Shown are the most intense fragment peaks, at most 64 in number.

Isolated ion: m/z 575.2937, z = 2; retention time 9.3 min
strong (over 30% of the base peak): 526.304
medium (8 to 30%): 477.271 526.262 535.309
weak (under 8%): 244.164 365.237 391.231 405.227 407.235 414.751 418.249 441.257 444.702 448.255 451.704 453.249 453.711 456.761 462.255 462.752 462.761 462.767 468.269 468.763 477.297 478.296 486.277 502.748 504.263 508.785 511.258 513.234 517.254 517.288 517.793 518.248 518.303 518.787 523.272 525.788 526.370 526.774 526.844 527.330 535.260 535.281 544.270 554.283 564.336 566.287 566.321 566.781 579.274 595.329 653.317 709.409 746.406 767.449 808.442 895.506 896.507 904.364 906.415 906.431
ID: RVS[Phospho]RTPEPK 80% / RVSRT[Phospho]PEPK 20%
Species: Homo sapiens; Measured neutral mass: 1148.573 Da
Annotation, taking the likeliest candidate: 244.164 y2; 444.702 b7-H2O^2; 448.255 y8-H3PO4^2; 453.249 b8-H3PO4^2; 453.711 b7^2; 526.304 parent-H3PO4^2; 554.283 y5-NH3; 566.287 parent-H2O^2; 566.781 parent-NH3^2; 579.274 b4; 709.409 y6-H2O; 808.442 b7-H3PO4; 895.506 y8-H3PO4; 906.415 b7

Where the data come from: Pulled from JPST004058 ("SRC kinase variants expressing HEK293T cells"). The origin of the sample is Homo sapiens. Conditions of this sample: strain: HEK293T; material: cell lysate; extract: TiO2 phosphopeptide enrichment; genotype: GFP only (control). Peptides were produced with trypsin as the protease.